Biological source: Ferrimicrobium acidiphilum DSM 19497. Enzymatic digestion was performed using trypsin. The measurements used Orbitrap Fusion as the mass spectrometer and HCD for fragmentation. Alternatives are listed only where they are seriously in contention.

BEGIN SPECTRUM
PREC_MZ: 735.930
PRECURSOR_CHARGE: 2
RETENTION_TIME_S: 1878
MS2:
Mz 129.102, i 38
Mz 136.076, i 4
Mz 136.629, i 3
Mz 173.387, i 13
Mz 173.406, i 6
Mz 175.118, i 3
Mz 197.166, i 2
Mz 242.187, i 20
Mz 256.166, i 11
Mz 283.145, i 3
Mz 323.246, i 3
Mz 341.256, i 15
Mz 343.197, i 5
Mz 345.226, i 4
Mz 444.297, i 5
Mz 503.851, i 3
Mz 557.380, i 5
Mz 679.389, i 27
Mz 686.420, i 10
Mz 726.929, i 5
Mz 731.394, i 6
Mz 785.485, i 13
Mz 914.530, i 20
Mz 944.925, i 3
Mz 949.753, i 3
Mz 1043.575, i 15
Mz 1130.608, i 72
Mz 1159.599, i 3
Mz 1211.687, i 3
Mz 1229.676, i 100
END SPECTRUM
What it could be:
1. IKVSEEVEIVGLR, 0.99
Molecular formula: C65H115N17O21
Explained intensity: 75%
Bond coverage: 11 of 12
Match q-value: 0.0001
Protein's organism: Ferrimicrobium acidiphilum
Observed mass: 1469.845 Da
Ion assignments:
mz,ion
175.118,y1
242.187,b2
323.246,b3-H2O
341.256,b3
345.226,y3
444.297,y4
557.380,y5
679.389,y12²⁺
686.420,y6
726.929,precursor-H2O²⁺
785.485,y7
914.530,y8
1043.575,y9
1130.608,y10
1229.676,y11